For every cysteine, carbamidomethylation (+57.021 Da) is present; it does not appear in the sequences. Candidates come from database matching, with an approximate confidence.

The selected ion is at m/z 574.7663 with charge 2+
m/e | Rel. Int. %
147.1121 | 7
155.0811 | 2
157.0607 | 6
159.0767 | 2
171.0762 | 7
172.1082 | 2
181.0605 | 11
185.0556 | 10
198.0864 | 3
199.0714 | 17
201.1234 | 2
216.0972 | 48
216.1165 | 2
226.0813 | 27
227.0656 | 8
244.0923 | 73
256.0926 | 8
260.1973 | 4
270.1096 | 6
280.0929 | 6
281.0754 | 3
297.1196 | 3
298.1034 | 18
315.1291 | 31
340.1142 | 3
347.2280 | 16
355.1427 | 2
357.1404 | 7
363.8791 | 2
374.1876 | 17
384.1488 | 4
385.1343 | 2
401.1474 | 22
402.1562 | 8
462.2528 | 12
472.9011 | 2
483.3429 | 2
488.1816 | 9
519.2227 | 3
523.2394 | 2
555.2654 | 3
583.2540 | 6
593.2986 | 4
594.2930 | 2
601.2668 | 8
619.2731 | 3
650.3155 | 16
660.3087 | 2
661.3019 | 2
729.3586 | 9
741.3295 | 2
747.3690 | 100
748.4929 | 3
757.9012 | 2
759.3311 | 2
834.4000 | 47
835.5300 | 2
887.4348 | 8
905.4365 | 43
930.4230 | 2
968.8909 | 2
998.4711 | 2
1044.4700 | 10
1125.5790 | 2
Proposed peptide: NEASPGMDSLK - confident, 99%
Backbone bonds with an ion: 9 of 10; Species: Bdellovibrio bacteriovorus; Residues the ladder does not order: N1-E2
Explained peaks:
147.1121,y1 +K
260.1973,y2 +L
347.2280,y3 +S
462.2528,y4 +D
593.2986,y5 +M
650.3155,y6 +G
747.3690,y7 +P
374.1876,y7++
834.4000,y8 +S
905.4365,y9 +A
244.0923,b2 +NE
315.1291,b3 +A
402.1562,b4 +S
729.3586,y7-H2O
887.4348,y9-H2O
226.0813,b2-H2O
227.0656,b2-NH3
297.1196,b3-H2O
298.1034,b3-NH3
384.1488,b4-H2O
385.1343,b4-NH3
216.0972,a2
155.0811,internal PG
159.0767,internal AS
201.1234,internal SL
401.1474,internal PGMD
488.1816,internal PGMDS
601.2668,internal PGMDSL

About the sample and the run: Recorded for this sample: organism: Bdellovibrio bacteriovorus; material: cells; extract: whole cell extract; method: Q Exactive, HCD, 120 min gradient. Proteolytic enzyme: trypsin. Fragmentation by HCD.